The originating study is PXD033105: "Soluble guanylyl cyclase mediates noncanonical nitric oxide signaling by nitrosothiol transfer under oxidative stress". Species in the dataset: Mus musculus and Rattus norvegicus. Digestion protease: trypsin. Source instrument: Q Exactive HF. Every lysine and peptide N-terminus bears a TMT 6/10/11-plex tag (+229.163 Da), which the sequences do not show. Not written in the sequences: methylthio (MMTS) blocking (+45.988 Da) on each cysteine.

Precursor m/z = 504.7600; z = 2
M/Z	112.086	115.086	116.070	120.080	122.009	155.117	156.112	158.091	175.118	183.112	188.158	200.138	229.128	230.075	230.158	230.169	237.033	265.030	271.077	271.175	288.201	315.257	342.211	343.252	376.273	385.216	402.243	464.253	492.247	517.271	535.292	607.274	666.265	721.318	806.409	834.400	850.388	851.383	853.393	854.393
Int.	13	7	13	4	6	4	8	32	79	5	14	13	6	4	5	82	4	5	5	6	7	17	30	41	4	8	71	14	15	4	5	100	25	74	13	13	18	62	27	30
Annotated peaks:
| m/z | ion |
|---|---|
| 112.086 | R-NH3 immonium |
| 158.091 | y1-NH3 |
| 175.118 | y1 |
| 230.075 | int DGG |
| 230.169 | whole tag |
| 237.033 | int CD-CO |
| 265.030 | int CD |
| 271.175 | y2-NH3 |
| 288.201 | y2 |
| 315.257 | a1 |
| 343.252 | b1 |
| 385.216 | y4-NH3 |
| 402.243 | y4 |
| 464.253 | a2 |
| 492.247 | b2 |
| 517.271 | y5 |
| 607.274 | b3 |
| 666.265 | y6 |
| 721.318 | b5 |
| 806.409 | a6 |
| 834.400 | b6 |
Ranked matches:
* ICDGGLR (low)
* ICDGLGR (very low)